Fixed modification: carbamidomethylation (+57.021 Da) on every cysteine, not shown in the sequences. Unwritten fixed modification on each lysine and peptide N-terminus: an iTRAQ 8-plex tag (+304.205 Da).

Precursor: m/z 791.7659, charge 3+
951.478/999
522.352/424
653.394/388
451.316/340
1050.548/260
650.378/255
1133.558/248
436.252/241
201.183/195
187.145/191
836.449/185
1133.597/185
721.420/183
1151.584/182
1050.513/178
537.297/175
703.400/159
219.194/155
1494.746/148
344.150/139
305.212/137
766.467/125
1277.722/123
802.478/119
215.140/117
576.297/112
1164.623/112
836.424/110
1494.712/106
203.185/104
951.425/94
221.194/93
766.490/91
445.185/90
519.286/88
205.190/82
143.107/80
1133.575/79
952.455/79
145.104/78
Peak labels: y1 +K = 451.32 | y2 +A = 522.35 | y3 +M = 653.39 | y4 +I = 766.49 | b1 +M = 436.25 | b2 +T = 537.30 | b3 +L = 650.38 | b4 +A = 721.42 | b5 +D = 836.45 | b6 +D = 951.48 | b7 +V = 1050.55 | b8 +T = 1151.58 | b11 +LDD = 1494.75 | b2-H2O = 519.29 | b4-H2O = 703.40 | b8-H2O = 1133.58 | TL-CO internal = 187.15 | TL internal = 215.14 | intact tag = 305.21
Leading candidate: MTLADDVTLDDLIMAK, almost certain
Modifications: only the fixed ones | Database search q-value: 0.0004 | Taxon: Felis catus

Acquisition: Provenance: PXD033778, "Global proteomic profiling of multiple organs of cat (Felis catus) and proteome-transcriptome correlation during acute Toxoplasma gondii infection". Biological source: Felis catus. Sample details: time: 7 days post-infection. Proteins were digested with trypsin. The measurements were made on TripleTOF 5600.